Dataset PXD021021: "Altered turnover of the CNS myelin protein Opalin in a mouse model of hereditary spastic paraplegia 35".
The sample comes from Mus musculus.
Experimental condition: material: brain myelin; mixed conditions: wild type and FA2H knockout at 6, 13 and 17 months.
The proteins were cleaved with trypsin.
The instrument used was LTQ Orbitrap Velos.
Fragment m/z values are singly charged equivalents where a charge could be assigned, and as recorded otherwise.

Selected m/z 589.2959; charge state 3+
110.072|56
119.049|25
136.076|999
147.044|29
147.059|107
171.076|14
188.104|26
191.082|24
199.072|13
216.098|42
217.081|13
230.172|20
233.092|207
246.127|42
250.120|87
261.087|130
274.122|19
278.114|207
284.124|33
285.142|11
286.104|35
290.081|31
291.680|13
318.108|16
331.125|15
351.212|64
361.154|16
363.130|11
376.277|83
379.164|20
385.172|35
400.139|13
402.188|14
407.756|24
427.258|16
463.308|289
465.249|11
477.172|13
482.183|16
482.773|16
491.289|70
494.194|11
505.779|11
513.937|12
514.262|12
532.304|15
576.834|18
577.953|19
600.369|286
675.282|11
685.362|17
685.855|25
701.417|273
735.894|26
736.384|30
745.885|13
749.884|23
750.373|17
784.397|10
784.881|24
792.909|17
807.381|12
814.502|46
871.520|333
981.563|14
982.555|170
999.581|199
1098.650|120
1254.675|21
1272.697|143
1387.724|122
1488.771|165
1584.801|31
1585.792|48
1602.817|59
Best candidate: YNTDC(pam)VQGLTHSK(tmt)
Chance of being right: 99%
PTMs: propionamide on C5 and a TMT 6/10/11-plex tag on K13
Molecular formula: C72[13C]4H121N20[15N]O25S
Monoisotopic mass: 1764.8668 Da
Mass error: -0.5 ppm
Bond coverage: 12 of 12
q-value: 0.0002
Source protein: Sodium/potassium-transporting ATPase subunit alpha-3 (Atp1a3, Q6PIC6)
Position in protein: 45-57
Observed mass: 1764.866 Da
Explained peaks:
136.076 → immonium Y
871.520 → y6+
463.308 → y2+
600.369 → y3+
701.417 → y4+
278.114 → b2+
999.581 → y7+
982.555 → y7-NH3+
1488.771 → y11+
1272.697 → y9+
261.087 → b2-NH3+
1387.724 → y10+
1098.650 → y8+
250.120 → a2+
376.277 → y1+
491.289 → y7-H2O++
351.212 → y4++
1602.817 → y12+
110.072 → immonium H
1585.792 → y12-NH3+
814.502 → y5+
216.098 → int NT
246.127 → int C(pam)V-CO
290.081 → int DC(pam)
1584.801 → y12-H2O+
736.384 → y11-NH3++
188.104 → int NT-CO
685.855 → y10-NH3++
407.756 → y5++
230.172 → intact tag
379.164 → b3+
274.122 → int C(pam)V
792.909 → y12-H2O++
685.362 → y10-H2O++
361.154 → b3-H2O+
427.258 → y6-H2O++
331.125 → int NTD
981.563 → y7-H2O+
199.072 → int TD-H2O
291.680 → y3-H2O++
217.081 → int TD
494.194 → b4+